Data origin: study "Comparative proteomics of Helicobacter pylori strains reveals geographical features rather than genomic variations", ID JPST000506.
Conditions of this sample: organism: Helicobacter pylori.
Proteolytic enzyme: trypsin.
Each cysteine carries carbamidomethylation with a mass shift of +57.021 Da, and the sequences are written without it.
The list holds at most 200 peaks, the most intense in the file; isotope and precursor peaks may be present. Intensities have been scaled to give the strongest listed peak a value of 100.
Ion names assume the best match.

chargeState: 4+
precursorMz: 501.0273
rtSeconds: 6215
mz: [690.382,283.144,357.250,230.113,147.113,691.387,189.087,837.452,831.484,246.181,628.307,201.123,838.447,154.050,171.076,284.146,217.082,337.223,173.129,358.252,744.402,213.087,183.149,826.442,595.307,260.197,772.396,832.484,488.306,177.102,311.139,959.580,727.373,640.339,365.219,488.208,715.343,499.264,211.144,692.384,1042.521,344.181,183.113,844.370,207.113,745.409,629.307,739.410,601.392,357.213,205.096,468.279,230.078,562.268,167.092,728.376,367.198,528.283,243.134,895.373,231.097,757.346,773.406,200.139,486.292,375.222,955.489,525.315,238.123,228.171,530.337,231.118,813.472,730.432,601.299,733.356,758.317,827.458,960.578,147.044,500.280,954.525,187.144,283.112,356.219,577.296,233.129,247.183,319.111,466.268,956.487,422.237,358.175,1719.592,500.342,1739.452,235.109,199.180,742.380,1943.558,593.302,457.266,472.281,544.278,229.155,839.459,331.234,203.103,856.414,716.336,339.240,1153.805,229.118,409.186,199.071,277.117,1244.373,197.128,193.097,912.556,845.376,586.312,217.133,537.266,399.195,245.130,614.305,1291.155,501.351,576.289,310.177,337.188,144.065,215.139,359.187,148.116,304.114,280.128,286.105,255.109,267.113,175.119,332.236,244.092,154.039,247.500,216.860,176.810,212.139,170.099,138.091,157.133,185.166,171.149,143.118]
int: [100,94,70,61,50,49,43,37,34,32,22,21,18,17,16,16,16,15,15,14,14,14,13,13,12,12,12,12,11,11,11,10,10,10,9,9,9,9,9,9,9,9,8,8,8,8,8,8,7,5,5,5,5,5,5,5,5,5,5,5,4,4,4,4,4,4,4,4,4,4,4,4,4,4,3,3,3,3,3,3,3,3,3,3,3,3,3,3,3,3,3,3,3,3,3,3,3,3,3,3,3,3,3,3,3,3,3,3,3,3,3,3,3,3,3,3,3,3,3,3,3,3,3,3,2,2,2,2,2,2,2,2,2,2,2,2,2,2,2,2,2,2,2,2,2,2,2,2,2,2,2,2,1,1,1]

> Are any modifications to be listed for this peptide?
No modification to report.

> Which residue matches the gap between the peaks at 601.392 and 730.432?
Peak-to-peak difference 129.040; matches glutamate (E), residue mass 129.043.

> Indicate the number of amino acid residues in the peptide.
17 residues long.

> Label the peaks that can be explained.
147.113 y1; 148.116 y1 M+1; 189.087 a2; 199.071 b2-H2O; 217.082 b2; 228.171 y2-H2O; 229.155 y2-NH3; 246.181 y2; 247.183 y2 M+1; 304.114 a3; 344.181 int TEL; 356.219 int ELL; 357.213 y3-H2O; 358.175 b6 2+; 375.222 y3; 457.266 int TELL; 488.208 b4; 488.306 y4; 499.264 int DRLN; 577.296 b10-NH3 2+; 601.299 b5; 601.392 y5; 715.343 b6; 730.432 y6; 813.472 y7-H2O; 831.484 y7; 832.484 y7 M+1; 844.370 b7; 845.376 b7 M+1; 959.580 y8; 960.578 y8 M+1; 1042.521 b9

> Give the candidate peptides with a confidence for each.
SEDRLNEVVKTELLEVK [0.99]

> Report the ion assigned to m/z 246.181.
Ion y2 is the peak at m/z 246.181: the last 2 residues (VK), charge 1+.

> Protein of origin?
DNA gyrase subunit A (gyrA, Q9ZLD9, Helicobacter pylori), residues 462 to 478.

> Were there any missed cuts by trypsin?
2 found, after R4 and K10.